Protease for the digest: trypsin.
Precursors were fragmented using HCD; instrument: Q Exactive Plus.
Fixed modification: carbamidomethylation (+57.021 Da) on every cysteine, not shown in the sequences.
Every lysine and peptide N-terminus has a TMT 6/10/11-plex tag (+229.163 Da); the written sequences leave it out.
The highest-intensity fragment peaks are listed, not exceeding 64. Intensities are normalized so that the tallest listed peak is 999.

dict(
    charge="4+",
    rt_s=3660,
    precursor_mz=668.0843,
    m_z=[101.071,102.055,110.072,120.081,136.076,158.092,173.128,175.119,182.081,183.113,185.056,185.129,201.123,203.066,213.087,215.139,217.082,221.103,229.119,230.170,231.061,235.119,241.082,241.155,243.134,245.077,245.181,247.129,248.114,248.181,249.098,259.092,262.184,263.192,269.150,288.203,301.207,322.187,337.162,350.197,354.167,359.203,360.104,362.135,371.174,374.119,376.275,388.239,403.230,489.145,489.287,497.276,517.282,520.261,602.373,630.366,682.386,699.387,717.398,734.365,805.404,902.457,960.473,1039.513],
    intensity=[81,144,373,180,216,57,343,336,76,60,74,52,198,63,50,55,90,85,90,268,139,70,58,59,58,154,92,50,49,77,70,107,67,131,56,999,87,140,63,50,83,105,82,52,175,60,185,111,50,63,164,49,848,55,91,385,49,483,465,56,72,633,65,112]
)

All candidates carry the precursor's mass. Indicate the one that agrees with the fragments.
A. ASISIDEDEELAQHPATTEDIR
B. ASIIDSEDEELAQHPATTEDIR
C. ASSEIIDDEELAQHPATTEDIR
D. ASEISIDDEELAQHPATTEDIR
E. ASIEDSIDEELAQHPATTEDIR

Candidate D. The b and y ions that match come to 10 for A, 10 for B, 11 for C, 13 for D and 11 for E.

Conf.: 0.90
Explained peaks: 101.071 (imm Q), 102.055 (imm E), 110.072 (imm H), 158.092 (y1-NH3), 173.128 (internal IS-CO), 175.119 (y1), 183.113 (internal IS-H2O), 185.129 (internal LA), 201.123 (internal IS), 203.066 (internal DD-CO), 215.139 (internal EI-CO), 217.082 (internal SE), 229.119 (internal ID), 230.170 (whole tag), 231.061 (internal DD), 235.119 (internal HP), 241.082 (internal EE-H2O), 243.134 (internal EI), 245.077 (internal DE), 259.092 (internal EE), 288.203 (y2), 301.207 (b1), 337.162 (internal AQH), 360.104 (internal DDE), 374.119 (internal DEE), 388.239 (b2), 403.230 (y3), 489.145 (internal DDEE), 489.287 (a3), 517.282 (b3), 520.261 (y9^2), 602.373 (a4), 630.366 (b4), 699.387 (b5-H2O), 717.398 (b5), 734.365 (y6), 805.404 (y7), 902.457 (y8), 1039.513 (y9)